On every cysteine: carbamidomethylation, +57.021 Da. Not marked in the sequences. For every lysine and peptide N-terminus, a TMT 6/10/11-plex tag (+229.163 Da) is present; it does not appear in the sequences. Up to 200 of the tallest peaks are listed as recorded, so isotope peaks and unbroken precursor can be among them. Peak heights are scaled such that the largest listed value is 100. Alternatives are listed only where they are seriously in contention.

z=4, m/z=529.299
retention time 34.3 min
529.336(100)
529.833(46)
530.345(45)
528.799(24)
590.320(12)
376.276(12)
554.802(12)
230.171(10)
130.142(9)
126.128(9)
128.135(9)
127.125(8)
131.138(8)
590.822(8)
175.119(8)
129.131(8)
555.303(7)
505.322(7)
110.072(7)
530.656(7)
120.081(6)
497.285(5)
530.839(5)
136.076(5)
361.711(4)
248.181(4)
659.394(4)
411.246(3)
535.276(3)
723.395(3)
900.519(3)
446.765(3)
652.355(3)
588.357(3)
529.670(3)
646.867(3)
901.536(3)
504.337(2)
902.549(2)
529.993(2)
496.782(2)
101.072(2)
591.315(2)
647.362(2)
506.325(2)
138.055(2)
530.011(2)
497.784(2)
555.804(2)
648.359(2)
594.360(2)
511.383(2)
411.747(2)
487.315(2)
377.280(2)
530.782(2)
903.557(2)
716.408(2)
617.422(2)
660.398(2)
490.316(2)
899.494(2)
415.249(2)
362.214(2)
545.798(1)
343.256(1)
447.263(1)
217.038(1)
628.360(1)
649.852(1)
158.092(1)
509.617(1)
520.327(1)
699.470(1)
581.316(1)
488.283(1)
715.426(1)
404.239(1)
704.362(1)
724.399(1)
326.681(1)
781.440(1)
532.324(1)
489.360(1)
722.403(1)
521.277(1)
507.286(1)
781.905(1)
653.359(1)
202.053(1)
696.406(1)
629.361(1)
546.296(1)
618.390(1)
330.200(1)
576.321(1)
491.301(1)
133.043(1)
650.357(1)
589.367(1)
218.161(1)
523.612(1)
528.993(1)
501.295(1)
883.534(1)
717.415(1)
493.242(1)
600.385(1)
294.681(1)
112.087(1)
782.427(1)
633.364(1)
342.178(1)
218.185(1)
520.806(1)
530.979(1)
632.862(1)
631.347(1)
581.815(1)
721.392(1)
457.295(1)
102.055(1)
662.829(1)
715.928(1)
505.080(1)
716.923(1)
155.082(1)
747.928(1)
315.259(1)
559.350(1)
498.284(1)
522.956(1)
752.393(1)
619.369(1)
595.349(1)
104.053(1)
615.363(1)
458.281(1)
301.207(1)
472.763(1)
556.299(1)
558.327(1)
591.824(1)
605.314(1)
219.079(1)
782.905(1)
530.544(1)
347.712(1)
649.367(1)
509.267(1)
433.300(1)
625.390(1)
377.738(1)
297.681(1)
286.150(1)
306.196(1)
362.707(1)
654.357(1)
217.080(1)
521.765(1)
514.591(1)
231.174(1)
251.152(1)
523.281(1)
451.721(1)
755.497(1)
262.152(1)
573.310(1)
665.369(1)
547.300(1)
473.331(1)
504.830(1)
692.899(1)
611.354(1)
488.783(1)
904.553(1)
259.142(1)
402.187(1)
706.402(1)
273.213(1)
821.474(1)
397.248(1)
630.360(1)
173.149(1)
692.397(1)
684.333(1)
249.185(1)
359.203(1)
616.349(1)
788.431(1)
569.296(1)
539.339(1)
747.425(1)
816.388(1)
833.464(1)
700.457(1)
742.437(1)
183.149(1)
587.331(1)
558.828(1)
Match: GLGHQVATDALVAM[Oxidation]EK
How sure: 0.99
Calculated mass: 2113.1607 Da
Species: Rattus norvegicus
Order not shown by the fragments: G1-G3
Ions assigned: 590.320 is b10²⁺ | 376.276 is y1 | 554.802 is b9²⁺ | 230.171 is tag ion | 130.142 is reporter ion | 126.128 is reporter ion | 128.135 is reporter ion | 127.125 is reporter ion | 131.138 is reporter ion | 590.822 is b10²⁺ iso1 | 129.131 is reporter ion | 555.303 is b9²⁺ iso1 | 505.322 is y2 | 110.072 is immonium H | 497.285 is b8²⁺ | 361.711 is b5²⁺ | 659.394 is y4-CH4SO | 411.246 is b6²⁺ | 723.395 is y4 | 446.765 is b7²⁺ | 652.355 is y3 | 588.357 is y3-CH4SO | 646.867 is b11²⁺ | 101.072 is immonium Q | 506.325 is y2 iso1 | 497.784 is b8²⁺ iso1 | 555.804 is b9²⁺ iso2 | 594.360 is b4 | 411.747 is b6²⁺ iso1 | 487.315 is y2-H2O | 377.280 is y1 iso1 | 660.398 is y4-CH4SO iso1 | 362.214 is b5²⁺ iso1 | 545.798 is b9-H2O²⁺ | 447.263 is b7²⁺ iso1 | 581.316 is b10-H2O²⁺ | 488.283 is y2-NH3 | 724.399 is y4 iso1 | 326.681 is y3²⁺ | 722.403 is b5 | 653.359 is y3 iso1 | 696.406 is b12²⁺ | 546.296 is b9-H2O²⁺ iso1 | 294.681 is y3-CH4SO²⁺ | 581.815 is b10-H2O²⁺ iso1 | 457.295 is b3 | 102.055 is immonium E | 498.284 is b8²⁺ iso2 | 752.393 is y12-NH3²⁺ | 104.053 is immonium M | 219.079 is int(AM[Oxidation]) | 297.681 is b4²⁺ | 654.357 is y3 iso2 | 231.174 is tag ion iso1 | 821.474 is b6

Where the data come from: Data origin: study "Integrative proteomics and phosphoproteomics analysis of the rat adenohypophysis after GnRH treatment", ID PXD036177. Sample organism: Rattus norvegicus. Sample details: material: adenohypophysis; multiplexed conditions: negative control and GnRH (gonadorelin) treated. The protease used was trypsin. Recorded with HCD fragmentation (instrument: Q Exactive HF).